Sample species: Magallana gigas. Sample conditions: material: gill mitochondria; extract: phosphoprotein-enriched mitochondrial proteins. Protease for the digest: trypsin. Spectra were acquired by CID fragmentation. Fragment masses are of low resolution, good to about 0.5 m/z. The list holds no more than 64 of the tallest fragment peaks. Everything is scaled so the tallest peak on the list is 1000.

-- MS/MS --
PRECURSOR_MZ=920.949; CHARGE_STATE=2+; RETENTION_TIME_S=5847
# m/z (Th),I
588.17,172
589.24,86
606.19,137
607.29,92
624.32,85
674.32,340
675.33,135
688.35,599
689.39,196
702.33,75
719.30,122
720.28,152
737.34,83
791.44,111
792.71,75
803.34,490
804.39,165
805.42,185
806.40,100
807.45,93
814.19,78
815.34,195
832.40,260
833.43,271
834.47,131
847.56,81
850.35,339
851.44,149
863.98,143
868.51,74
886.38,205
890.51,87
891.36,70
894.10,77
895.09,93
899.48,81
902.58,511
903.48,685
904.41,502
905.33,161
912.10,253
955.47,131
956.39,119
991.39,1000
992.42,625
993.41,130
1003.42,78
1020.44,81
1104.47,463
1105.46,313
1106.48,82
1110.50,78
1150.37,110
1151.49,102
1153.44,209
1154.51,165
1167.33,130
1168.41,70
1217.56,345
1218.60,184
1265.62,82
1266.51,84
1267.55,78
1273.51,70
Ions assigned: y9 (991.39) | y9 13C (992.42) | y6 (688.35) | y8 (904.41) | y7 (803.34) | y10 (1104.47) | y11 (1217.56) | b8 (850.35) | y10 13C (1105.46) | b8-H2O (832.40) | precursor-H2O 2+ (912.10) | b11 (1153.44) | y8-H2O (886.38) | y6 13C (689.39) | y11 13C (1218.60) | y7 13C (804.39) | b11 13C (1154.51) | y8 13C (905.33) | b7-NH3 (720.28) | b8 13C (851.44) | b6-H2O (606.19) | b7-H2O (719.30) | y14 2+ (791.44) | b6 (624.32) | b7 (737.34) | b10-H2O (1020.44) | y16-H2O 2+ (868.51)
Proposed peptide: SATSNYLLSTDPTDLSR (90%)
Theoretical neutral mass: 1839.8850 Da | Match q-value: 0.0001 | Observed mass: 1839.883 Da